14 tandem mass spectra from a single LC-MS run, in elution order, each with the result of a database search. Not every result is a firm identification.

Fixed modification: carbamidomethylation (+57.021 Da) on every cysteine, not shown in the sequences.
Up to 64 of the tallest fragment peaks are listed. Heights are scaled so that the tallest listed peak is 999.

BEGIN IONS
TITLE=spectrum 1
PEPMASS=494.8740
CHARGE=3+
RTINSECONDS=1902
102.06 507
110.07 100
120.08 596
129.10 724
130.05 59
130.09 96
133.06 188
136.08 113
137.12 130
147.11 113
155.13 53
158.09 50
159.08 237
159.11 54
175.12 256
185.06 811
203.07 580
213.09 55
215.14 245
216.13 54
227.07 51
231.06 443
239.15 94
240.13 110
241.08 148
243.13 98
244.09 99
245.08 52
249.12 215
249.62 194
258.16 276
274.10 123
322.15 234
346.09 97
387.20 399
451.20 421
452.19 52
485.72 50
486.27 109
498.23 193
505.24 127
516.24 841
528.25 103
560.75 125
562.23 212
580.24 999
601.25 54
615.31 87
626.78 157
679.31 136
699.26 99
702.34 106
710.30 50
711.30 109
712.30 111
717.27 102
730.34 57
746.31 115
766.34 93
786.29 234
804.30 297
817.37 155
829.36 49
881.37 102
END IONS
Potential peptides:
1. DDDQKDSVEEM[Oxidation]R (prob. 0.99)
Modifications: oxidation on M11
Neutral mass: 1481.600 Da
Peak annotations:
102.06 → imm(E)
158.09 → y_1-NH3
175.12 → y_1
203.07 → a_2
231.06 → b_2
258.16 → y_2-CH4SO
322.15 → y_2
346.09 → b_3
387.20 → y_3-CH4SO
451.20 → y_3
505.24 → y_8^2+
516.24 → y_4-CH4SO
560.75 → y_9-NH3^2+
562.23 → y_4-H2O
580.24 → y_4
615.31 → y_5-CH4SO
626.78 → y_10^2+
679.31 → y_5
699.26 → b_6-H2O
702.34 → y_6-CH4SO
717.27 → b_6
766.34 → y_6
786.29 → b_7-H2O
804.30 → b_7
817.37 → y_7-CH4SO
881.37 → y_7

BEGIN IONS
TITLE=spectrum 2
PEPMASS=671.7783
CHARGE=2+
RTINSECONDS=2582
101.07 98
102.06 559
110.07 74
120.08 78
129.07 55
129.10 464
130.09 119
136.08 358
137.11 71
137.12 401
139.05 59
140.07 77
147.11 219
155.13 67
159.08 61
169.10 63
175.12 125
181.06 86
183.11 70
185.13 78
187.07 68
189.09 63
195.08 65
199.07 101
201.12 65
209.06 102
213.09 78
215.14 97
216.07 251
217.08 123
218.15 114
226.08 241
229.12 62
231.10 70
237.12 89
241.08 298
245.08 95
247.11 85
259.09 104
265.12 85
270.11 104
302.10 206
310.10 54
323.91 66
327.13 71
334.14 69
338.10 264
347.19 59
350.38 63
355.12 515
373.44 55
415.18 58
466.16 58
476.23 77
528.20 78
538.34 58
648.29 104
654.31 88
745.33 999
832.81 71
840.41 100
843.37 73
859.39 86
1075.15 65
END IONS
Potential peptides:
1. [Gln->pyro-Glu]-QNEENPGDEEAK (prob. 0.99)
Modifications: cyclisation to pyroglutamate on the N-terminus
Neutral mass: 1341.542 Da
Peak annotations:
101.07 → imm(Q)
102.06 → imm(E)
129.10 → y_1-H2O
130.09 → y_1-NH3
147.11 → y_1
201.12 → y_2-NH3
209.06 → b_2-NH3
218.15 → y_2
226.08 → b_2
270.11 → int. PGD
302.10 → int. GDE
327.13 → a_3
338.10 → b_3-NH3
347.19 → y_3
355.12 → b_3
466.16 → b_4-H2O
648.29 → y_6
745.33 → y_7
859.39 → y_8

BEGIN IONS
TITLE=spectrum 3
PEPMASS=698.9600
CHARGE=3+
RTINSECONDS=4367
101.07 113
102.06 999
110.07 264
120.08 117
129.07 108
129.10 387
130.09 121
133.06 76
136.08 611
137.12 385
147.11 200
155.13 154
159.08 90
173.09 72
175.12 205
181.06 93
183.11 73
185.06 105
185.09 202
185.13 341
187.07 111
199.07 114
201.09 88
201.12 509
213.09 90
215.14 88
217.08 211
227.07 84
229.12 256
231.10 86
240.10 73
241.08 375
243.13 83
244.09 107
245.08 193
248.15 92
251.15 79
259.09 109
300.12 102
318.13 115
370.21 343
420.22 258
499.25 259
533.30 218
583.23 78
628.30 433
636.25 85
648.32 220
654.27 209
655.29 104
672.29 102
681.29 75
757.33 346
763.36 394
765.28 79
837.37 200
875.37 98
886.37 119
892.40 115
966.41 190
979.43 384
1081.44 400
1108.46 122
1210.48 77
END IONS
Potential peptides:
1. SPDEATAADQESEDDLSASR at M+1 (prob. 0.60)
2. SPDEATAADQ[Deamidated]ESEDDLSASR (prob. 0.30)
Neutral mass: 2093.858 Da (M+1 peak)
Peak annotations (top candidate):
101.07 → imm(Q)
102.06 → imm(E)
175.12 → y_1
185.09 → b_2
300.12 → b_3
420.22 → y_4
533.30 → y_5
583.23 → b_6-H2O
648.32 → y_6
654.27 → b_7-H2O
672.29 → b_7
763.36 → y_7
875.37 → y_8-NH3
892.40 → y_8
979.43 → y_9
1108.46 → y_10

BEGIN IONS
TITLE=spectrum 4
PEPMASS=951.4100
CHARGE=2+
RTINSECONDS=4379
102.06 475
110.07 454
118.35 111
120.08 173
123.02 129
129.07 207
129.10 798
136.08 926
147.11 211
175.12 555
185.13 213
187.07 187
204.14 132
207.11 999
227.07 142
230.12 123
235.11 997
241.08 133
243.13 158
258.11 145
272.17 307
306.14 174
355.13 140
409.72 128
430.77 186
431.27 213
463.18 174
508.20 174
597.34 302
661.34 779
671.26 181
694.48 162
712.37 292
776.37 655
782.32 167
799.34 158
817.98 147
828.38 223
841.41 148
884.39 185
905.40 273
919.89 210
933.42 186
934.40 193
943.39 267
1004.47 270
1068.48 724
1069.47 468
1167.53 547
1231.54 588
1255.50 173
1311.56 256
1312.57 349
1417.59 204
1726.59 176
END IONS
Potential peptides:
1. AYADSYYYEDGGM[Oxidation]KPR (prob. 0.99)
Modifications: oxidation on M13
Neutral mass: 1900.805 Da
Peak annotations:
102.06 → imm(E)
136.08 → imm(Y)
175.12 → y_1
187.07 → int. AD
207.11 → a_2
235.11 → b_2
272.17 → y_2
306.14 → b_3
508.20 → b_5
597.34 → y_6-CH4SO
661.34 → y_6
671.26 → b_6
712.37 → y_7-CH4SO
776.37 → y_7
841.41 → y_8-CH4SO
1068.48 → y_9
1167.53 → y_10-CH4SO
1231.54 → y_10

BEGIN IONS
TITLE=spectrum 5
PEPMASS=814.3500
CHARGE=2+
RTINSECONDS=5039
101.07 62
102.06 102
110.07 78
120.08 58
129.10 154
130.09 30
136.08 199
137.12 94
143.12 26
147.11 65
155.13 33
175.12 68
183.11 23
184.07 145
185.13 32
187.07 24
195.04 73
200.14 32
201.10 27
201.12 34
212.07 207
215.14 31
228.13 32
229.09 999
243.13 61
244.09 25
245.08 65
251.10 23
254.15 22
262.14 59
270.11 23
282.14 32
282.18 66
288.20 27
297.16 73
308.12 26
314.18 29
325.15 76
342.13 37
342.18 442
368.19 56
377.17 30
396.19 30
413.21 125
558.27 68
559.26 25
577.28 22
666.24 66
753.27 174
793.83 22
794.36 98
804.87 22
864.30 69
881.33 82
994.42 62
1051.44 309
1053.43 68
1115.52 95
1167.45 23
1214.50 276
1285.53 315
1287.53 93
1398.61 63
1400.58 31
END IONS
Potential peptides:
1. NNIAYGLQSCEDDK at M+1 (prob. 0.90)
Modifications: only the fixed ones
Neutral mass: 1626.685 Da (M+1 peak)
Peak annotations:
101.07 → imm(Q)
102.06 → imm(E)
129.10 → y_1-H2O
130.09 → y_1-NH3
136.08 → imm(Y)
147.11 → y_1
185.13 → int. IA
200.14 → int. NI-CO
201.10 → a_2
212.07 → b_2-NH3
228.13 → int. NI
229.09 → b_2
245.08 → int. ED
262.14 → y_2
314.18 → a_3
325.15 → b_3-NH3
342.18 → b_3
377.17 → y_3
396.19 → b_4-NH3
413.21 → b_4
558.27 → b_5-H2O
666.24 → y_5
753.27 → y_6
864.30 → y_7-NH3
881.33 → y_7
994.42 → y_8
1051.44 → y_9
1214.50 → y_10
1285.53 → y_11
1398.61 → y_12

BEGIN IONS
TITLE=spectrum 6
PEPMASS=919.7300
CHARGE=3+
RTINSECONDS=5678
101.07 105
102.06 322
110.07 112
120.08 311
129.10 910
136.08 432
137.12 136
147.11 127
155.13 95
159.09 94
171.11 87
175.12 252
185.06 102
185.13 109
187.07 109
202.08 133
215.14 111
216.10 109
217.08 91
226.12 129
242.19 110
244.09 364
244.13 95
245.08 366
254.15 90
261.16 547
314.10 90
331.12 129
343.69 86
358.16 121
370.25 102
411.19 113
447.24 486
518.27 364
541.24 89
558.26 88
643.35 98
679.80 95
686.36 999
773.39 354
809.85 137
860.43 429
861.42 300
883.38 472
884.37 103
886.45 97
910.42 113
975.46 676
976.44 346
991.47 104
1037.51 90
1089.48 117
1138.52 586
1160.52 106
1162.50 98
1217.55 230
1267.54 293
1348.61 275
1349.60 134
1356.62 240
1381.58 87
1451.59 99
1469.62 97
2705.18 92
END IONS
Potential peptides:
1. IKQCLEDSDAGASN[Deamidated]EYDSSPAAWNK (prob. 0.60)
2. IKQCLEDSDAGASNEYDSSPAAWNK at M+1 (prob. 0.40)
Neutral mass: 2756.168 Da
Peak annotations (top candidate):
101.07 → imm(Q)
102.06 → imm(E)
129.10 → y_1-H2O
136.08 → imm(Y)
147.11 → y_1
159.09 → imm(W)
187.07 → int. DA
216.10 → int. GAS
217.08 → int. ED-CO
242.19 → b_2
244.09 → int. DAG
244.13 → y_2-NH3
245.08 → int. ED
261.16 → y_2
331.12 → int. SDAG
343.69 → y_6^2+
358.16 → int. LED
370.25 → b_3
447.24 → y_3
518.27 → y_4
679.80 → b_13-NH3^2+
686.36 → y_6
773.39 → y_7
860.43 → y_8
975.46 → y_9
1089.48 → b_9
1138.52 → y_10
1160.52 → b_10
1217.55 → b_11
1469.62 → y_13

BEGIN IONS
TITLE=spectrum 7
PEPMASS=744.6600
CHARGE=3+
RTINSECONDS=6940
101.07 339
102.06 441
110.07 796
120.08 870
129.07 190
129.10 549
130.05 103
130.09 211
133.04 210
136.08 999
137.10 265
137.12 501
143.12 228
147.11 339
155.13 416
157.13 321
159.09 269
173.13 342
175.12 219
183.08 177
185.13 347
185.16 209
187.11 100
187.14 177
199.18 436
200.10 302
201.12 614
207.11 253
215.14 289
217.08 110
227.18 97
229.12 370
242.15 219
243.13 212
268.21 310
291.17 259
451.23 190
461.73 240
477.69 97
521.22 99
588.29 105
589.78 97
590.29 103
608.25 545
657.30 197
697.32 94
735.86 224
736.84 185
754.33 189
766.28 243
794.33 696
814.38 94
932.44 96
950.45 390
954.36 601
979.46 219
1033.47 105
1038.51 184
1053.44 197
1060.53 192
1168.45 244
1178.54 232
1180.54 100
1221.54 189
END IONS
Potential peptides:
1. AQQMHTGPVLDVCWSDDGSK at M+1 (prob. 0.90)
Modifications: only the fixed ones
Neutral mass: 2230.958 Da (M+1 peak)
Peak annotations:
101.07 → imm(Q)
110.07 → imm(H)
129.10 → y_1-H2O
130.09 → y_1-NH3
133.04 → imm(C(cam))
147.11 → y_1
159.09 → imm(W)
183.08 → b_2-NH3
200.10 → b_2
291.17 → y_3
477.69 → y_8^2+
521.22 → y_5
589.78 → b_11^2+
590.29 → b_11^2+ M+1
608.25 → y_6
697.32 → b_6
754.33 → b_7
794.33 → y_7
932.44 → b_9-H2O
950.45 → b_9
954.36 → y_8
1053.44 → y_9
1168.45 → y_10
1178.54 → b_11

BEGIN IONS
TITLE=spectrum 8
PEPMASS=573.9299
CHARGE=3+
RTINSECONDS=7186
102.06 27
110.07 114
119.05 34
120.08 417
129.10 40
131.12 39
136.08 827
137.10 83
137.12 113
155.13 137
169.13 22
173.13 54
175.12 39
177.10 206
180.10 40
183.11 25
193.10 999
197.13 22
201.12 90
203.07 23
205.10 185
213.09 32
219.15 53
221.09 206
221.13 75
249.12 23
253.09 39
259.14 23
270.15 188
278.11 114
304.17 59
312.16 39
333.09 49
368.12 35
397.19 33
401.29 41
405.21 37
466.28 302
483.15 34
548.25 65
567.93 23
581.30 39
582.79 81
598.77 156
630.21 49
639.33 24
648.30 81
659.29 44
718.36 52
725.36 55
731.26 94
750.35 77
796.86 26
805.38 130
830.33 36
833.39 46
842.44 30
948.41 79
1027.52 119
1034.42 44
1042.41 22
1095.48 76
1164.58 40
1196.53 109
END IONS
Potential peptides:
1. GYGFVTFETQEDAQK (prob. 0.90)
Modifications: none
Neutral mass: 1718.768 Da
Peak annotations:
102.06 → imm(E)
120.08 → imm(F)
129.10 → y_1-H2O
136.08 → imm(Y)
173.13 → int. VT-CO
177.10 → int. GF-CO
183.11 → int. VT-H2O
193.10 → a_2
201.12 → int. VT
205.10 → int. GF
221.09 → b_2
278.11 → b_3
548.25 → y_9^2+
567.93 → p-H2O^3+
598.77 → y_10^2+
648.30 → y_11^2+
750.35 → y_13^2+
948.41 → y_8
1095.48 → y_9
1196.53 → y_10

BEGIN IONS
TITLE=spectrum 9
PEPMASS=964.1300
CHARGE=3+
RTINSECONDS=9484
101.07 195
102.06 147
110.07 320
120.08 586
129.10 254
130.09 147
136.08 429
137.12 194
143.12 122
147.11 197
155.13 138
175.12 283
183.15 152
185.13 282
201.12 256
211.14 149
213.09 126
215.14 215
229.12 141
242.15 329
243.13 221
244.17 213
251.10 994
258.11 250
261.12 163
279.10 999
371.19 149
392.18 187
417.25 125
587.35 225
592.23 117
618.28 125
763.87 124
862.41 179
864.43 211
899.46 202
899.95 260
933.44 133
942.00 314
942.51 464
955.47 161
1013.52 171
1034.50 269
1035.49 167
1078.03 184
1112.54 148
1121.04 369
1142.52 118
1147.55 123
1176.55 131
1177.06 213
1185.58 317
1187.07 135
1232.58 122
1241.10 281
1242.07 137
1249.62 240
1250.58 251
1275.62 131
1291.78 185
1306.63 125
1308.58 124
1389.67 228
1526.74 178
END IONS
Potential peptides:
1. DYIQESENIASLHNQITACDAVLER at M+1 (prob. 0.85)
2. something unlisted (prob. 0.15)
Modifications: only the fixed ones
Neutral mass: 2889.368 Da (M+1 peak)
Peak annotations:
101.07 → imm(Q)
102.06 → imm(E)
110.07 → imm(H)
136.08 → imm(Y)
175.12 → y_1
185.13 → int. IA
201.12 → int. SL
215.14 → int. IT
242.15 → int. IQ
243.13 → int. LE
251.10 → a_2
258.11 → int. QE
279.10 → b_2
371.19 → int. IQE
392.18 → b_3
417.25 → y_3
587.35 → y_5
763.87 → y_13^2+
862.41 → y_7
899.46 → y_16^2+
933.44 → y_8
1034.50 → y_9
1112.54 → y_20-NH3^2+
1121.04 → y_20^2+
1176.55 → y_21-H2O^2+
1177.06 → y_21-NH3^2+
1185.58 → y_21^2+
1241.10 → y_22-NH3^2+
1249.62 → y_22^2+
1275.62 → y_11
1389.67 → y_12
1526.74 → y_13

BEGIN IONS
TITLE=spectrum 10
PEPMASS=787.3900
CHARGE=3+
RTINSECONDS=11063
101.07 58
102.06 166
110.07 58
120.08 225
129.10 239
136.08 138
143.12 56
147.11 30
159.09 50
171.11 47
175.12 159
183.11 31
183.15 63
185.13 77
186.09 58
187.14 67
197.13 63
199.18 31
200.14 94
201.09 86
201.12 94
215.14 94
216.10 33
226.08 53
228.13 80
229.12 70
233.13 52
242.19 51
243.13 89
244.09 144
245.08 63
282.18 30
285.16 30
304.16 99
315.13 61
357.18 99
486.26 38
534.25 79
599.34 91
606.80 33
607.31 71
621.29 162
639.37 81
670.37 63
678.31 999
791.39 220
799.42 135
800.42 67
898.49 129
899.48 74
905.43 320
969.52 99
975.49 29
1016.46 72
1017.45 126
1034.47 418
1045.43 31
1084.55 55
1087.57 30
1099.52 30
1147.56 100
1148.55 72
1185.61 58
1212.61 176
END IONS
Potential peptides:
1. LKDEIAEVANEIENLGSTEER at M+1 (prob. 0.55)
2. LKDEIAEVAN[Deamidated]EIENLGSTEER (prob. 0.35)
Neutral mass: 2359.148 Da (M+1 peak)
Peak annotations (top candidate):
102.06 → imm(E)
143.12 → int. VA-CO
171.11 → int. VA
175.12 → y_1
185.13 → int. IA
186.09 → int. AN
200.14 → int. NL-CO
201.09 → int. AE
201.12 → int. EV-CO
215.14 → int. EI-CO
216.10 → int. NE-CO
226.08 → int. NE-H2O
228.13 → int. NL
229.12 → int. EV
242.19 → b_2
243.13 → int. EI
244.09 → int. NE
245.08 → int. DE
285.16 → int. VAN
304.16 → y_2
315.13 → int. ANE
357.18 → int. NEI
486.26 → b_4
534.25 → y_4
599.34 → b_5
606.80 → b_11^2+
607.31 → b_11^2+ M+1
621.29 → y_5
670.37 → b_6
678.31 → y_6
791.39 → y_7
799.42 → b_7
898.49 → b_8
905.43 → y_8
969.52 → b_9
1016.46 → y_9-H2O
1017.45 → y_9-NH3
1034.47 → y_9
1147.56 → y_10
1212.61 → b_11

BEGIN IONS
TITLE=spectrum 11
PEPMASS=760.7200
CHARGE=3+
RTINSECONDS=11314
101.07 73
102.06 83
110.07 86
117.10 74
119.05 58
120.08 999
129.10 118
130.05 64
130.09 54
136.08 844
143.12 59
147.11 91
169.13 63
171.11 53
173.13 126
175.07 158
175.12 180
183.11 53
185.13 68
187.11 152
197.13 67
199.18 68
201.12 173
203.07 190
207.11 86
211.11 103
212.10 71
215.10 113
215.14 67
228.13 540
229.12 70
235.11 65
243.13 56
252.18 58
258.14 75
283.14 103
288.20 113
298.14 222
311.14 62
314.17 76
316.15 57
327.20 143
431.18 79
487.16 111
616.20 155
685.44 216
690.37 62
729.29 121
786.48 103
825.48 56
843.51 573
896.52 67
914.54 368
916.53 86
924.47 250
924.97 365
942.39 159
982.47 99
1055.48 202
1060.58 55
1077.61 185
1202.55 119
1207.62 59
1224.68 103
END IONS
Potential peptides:
1. VQVPNCDEIFYAGTGNLLLR at M+1 (prob. 0.90)
Modifications: only the fixed ones
Neutral mass: 2279.138 Da (M+1 peak)
Peak annotations:
101.07 → imm(Q)
102.06 → imm(E)
120.08 → imm(F)
136.08 → imm(Y)
169.13 → int. VP-CO
175.12 → y_1
197.13 → int. VP
207.11 → int. YA-CO
211.11 → b_2-NH3
212.10 → int. PN
215.14 → int. EI-CO
228.13 → b_2
235.11 → int. YA
243.13 → int. EI
283.14 → int. FY-CO
288.20 → y_2
311.14 → int. FY
327.20 → b_3
487.16 → int. PNCD
616.20 → int. PNCDE
685.44 → y_6
729.29 → int. PNCDEI
786.48 → y_7
843.51 → y_8
914.54 → y_9
942.39 → b_8
1055.48 → b_9
1060.58 → y_10-NH3
1077.61 → y_10
1202.55 → b_10
1224.68 → y_11

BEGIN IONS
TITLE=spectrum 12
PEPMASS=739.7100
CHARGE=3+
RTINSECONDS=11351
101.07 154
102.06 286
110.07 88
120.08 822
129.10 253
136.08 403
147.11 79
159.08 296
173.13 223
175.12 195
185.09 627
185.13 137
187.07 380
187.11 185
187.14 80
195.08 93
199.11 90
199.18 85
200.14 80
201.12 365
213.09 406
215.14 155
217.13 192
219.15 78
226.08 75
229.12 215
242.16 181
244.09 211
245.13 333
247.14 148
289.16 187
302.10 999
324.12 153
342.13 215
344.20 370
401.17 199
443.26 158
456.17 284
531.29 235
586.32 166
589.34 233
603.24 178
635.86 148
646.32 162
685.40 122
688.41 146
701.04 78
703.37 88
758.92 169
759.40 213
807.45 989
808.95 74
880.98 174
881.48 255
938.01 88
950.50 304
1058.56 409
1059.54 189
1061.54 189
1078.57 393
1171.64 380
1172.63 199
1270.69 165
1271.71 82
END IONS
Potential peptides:
1. DPENFPFVVLGNKIDLENR at M+1 (prob. 0.90)
Modifications: none
Neutral mass: 2216.108 Da (M+1 peak)
Peak annotations:
102.06 → imm(E)
120.08 → imm(F)
175.12 → y_1
185.09 → a_2
195.08 → b_2-H2O
201.12 → int. ID-CO
213.09 → b_2
217.13 → int. FP-CO
219.15 → int. FV-CO
226.08 → int. EN-H2O
229.12 → int. ID
244.09 → int. EN
245.13 → int. FP
247.14 → int. FV
289.16 → y_2
324.12 → b_3-H2O
342.13 → b_3
344.20 → int. PFV
443.26 → int. PFVV
456.17 → b_4
531.29 → y_4
586.32 → y_10^2+
603.24 → b_5
635.86 → y_11^2+
646.32 → y_5
685.40 → y_12^2+
701.04 → y_18^3+
758.92 → y_13^2+
759.40 → y_6
807.45 → y_14^2+
880.98 → y_15^2+
881.48 → y_15^2+ M+1
938.01 → y_16^2+
1058.56 → y_9
1171.64 → y_10
1270.69 → y_11

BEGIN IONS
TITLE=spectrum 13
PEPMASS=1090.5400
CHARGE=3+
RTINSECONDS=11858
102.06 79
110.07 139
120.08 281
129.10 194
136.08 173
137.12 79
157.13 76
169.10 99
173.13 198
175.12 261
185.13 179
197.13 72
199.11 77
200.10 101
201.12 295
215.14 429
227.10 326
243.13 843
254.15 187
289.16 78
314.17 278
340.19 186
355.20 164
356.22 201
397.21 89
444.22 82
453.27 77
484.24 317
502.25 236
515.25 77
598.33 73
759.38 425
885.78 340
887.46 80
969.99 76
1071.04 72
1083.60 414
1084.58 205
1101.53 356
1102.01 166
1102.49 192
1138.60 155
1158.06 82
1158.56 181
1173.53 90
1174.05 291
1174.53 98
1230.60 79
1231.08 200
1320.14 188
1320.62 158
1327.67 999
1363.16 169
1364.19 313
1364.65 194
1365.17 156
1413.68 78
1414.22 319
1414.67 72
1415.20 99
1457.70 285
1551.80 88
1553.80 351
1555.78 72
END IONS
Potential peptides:
1. LEISTAPEIINCCLTPEMLPVKPFPENR at M+1 (prob. 0.85)
2. LEISTAPEIIN[Deamidated]CCLTPEMLPVKPFPENR (prob. 0.05)
Modifications: only the fixed ones
Neutral mass: 3268.598 Da (M+1 peak)
Peak annotations (top candidate):
102.06 → imm(E)
120.08 → imm(F)
175.12 → y_1
215.14 → a_2
243.13 → b_2
289.16 → y_2
340.19 → int. PEI
356.22 → b_3
453.27 → int. PEII
515.25 → y_4
759.38 → y_6
887.46 → y_7
1083.60 → y_9
1101.53 → y_18^2+
1158.06 → y_19^2+
1158.56 → y_19^2+ M+1
1327.67 → y_22^2+
1363.16 → y_23^2+
1413.68 → y_24^2+
1553.80 → y_13

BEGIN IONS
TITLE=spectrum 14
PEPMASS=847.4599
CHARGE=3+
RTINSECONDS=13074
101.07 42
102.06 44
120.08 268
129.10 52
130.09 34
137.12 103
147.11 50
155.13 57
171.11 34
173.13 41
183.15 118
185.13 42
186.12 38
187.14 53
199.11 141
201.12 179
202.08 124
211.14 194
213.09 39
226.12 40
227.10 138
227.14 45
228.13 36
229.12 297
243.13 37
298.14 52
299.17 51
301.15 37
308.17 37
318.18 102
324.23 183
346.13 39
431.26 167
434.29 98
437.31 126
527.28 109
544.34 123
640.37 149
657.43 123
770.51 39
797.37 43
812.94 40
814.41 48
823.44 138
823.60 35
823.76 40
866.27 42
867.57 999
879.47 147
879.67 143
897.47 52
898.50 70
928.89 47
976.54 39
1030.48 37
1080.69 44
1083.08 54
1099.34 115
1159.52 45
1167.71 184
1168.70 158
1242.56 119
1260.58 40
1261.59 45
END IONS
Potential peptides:
1. [Carbamyl]-VELNALMTDETISNVPILILGNK (prob. 0.99)
Modifications: carbamylation on the N-terminus
Neutral mass: 2539.358 Da
Peak annotations:
102.06 → imm(E)
129.10 → y_1-H2O
130.09 → y_1-NH3
147.11 → y_1
299.17 → int. LNA
301.15 → y_3-NH3
318.18 → y_3
324.23 → int. PIL
346.13 → int. TDE
431.26 → y_4
434.29 → y_8^2+
437.31 → int. PILI
544.34 → y_5
657.43 → y_6
770.51 → y_7
814.41 → b_7
867.57 → y_8
1030.48 → b_9
1159.52 → b_10
1167.71 → y_11
1242.56 → b_11-H2O
1260.58 → b_11
1261.59 → b_11 M+1

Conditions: The biological source of the sample is Homo sapiens. Sample details: material: formalin-fixed paraffin-embedded tumor tissue; clinical group: diffuse large B-cell lymphoma; mixed: patient tumor and super-SILAC cell line standard; extract: tryptic peptides, strong anion exchange fractionation. enzyme=trypsin. Ions fragmented via HCD.